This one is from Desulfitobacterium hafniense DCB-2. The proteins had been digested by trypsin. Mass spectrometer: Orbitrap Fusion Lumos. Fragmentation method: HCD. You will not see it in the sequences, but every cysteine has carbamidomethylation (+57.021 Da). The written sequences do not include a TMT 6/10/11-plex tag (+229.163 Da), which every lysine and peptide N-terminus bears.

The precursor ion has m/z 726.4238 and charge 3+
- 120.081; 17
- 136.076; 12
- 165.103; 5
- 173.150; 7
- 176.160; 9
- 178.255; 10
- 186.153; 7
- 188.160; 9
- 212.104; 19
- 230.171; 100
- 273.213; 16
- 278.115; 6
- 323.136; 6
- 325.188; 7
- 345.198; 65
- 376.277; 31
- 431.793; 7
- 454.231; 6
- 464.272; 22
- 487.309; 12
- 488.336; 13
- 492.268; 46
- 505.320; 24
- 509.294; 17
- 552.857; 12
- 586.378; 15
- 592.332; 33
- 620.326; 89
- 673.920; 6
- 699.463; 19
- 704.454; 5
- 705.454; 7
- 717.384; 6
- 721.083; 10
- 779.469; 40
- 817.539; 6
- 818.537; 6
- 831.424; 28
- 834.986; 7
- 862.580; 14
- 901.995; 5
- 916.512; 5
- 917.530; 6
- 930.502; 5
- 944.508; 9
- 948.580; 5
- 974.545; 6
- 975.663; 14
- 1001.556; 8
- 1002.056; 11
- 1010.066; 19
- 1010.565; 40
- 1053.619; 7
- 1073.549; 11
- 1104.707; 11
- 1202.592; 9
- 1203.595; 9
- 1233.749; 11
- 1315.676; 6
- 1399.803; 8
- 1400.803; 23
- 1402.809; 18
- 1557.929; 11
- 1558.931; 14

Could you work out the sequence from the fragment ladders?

Precursor m/z = 726.4238, charge = 3+, neutral mass = 2176.250 Da.

The y series is read from the C-terminus and starts from water plus a proton (19.018):
y1 376.277: +357.259 = K(+229.16)
y2 505.320: +129.043 = E
y3 862.580: +357.260 = K(+229.16)
y4 975.663: +113.083 = L/I
y5 1104.707: +129.044 = E
y6 1233.749: +129.042 = E
y 1557.929: +324.180 = an unread stretch
Gap from the last y ion to MH+: 619.33 = an unread stretch

b series (read from the N-terminus; start 1.007, a proton):
b1 345.198: +344.191 = D with the terminal +229.16
b2 492.268: +147.070 = F
b3 620.326: +128.058 = Q
b4 717.384: +97.058 = P
b5 831.424: +114.040 = N
b6 944.508: +113.084 = L/I
b7 1073.549: +129.041 = E
b8 1202.592: +129.043 = E
b9 1315.676: +113.084 = L/I
How far from the last b ion to MH+ minus water? 843.57 = an unread stretch

Match: DFQPNLEELKEK, calculated mass 2176.235 Da. The ladders do not distinguish L from I.

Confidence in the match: 99%
Peaks accounted for:
| m/z | ion |
|---|---|
| 376.277 | y1 |
| 505.320 | y2 |
| 862.580 | y3 |
| 431.793 | y3 2+ |
| 975.663 | y4 |
| 488.336 | y4 2+ |
| 1104.707 | y5 |
| 552.857 | y5 2+ |
| 1233.749 | y6 |
| 673.920 | y7 2+ |
| 1557.929 | y9 |
| 779.469 | y9 2+ |
| 345.198 | b1 |
| 492.268 | b2 |
| 620.326 | b3 |
| 717.384 | b4 |
| 831.424 | b5 |
| 944.508 | b6 |
| 1073.549 | b7 |
| 1202.592 | b8 |
| 1315.676 | b9 |
| 487.309 | y2-H2O |
| 834.986 | y10-NH3 2+ |
| 464.272 | a2 |
| 592.332 | a3 |
| 916.512 | a6 |
| 212.104 | internal PN |
| 325.188 | internal PNL |
| 454.231 | internal PNLE |
| 120.081 | imm(F) |
| 230.171 | cleaved tag |
| 1203.595 | b8 iso1 |
| 1558.931 | y9 iso1 |